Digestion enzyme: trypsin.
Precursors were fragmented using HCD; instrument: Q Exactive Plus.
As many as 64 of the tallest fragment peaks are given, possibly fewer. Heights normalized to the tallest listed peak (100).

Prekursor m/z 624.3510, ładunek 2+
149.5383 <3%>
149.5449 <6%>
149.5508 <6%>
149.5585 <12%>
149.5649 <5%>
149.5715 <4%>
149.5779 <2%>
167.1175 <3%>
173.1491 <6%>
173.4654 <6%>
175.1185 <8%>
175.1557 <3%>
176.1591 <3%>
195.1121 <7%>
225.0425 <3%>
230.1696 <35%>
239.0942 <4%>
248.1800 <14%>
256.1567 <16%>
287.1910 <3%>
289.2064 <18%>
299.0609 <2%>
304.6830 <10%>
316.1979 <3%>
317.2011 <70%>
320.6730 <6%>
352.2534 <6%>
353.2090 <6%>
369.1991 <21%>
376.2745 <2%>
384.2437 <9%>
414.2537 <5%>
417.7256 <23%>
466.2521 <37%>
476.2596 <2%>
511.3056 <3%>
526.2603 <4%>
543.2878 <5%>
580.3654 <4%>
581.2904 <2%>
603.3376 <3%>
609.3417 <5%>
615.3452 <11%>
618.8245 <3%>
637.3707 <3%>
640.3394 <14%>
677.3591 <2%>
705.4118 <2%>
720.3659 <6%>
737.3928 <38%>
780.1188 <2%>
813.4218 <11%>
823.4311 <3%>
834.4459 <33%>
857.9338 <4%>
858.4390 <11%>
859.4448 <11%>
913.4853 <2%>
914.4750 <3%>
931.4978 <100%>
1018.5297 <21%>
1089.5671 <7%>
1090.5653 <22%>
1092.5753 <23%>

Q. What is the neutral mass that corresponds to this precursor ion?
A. The expression (m/z − 1.00728) × 2 evaluates to 1246.687 Da.

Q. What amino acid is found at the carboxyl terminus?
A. It is arginine (R).

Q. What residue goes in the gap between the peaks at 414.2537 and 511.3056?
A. Between the peaks lies a gap of 97.0519, matching proline (P), for which the residue mass is 97.0528.

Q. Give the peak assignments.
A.
internal-PP-CO 167.1175
y1 175.1185
internal-PP 195.1121
intact tag 230.1696
a1 289.2064
b1 317.2011
y6++ 320.6730
y7++ 369.1991
b2 414.2537
y8++ 417.7256
y9++ 466.2521
b3 511.3056
y5-NH3 526.2603
y5 543.2878
parent-H2O++ 615.3452
y6 640.3394
b5 705.4118
y7-NH3 720.3659
y7 737.3928
y8 834.4459
y9-H2O 913.4853
y9-NH3 914.4750
y9 931.4978

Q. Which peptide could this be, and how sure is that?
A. (+229.16)-SPPPPPPSSR, probability 99%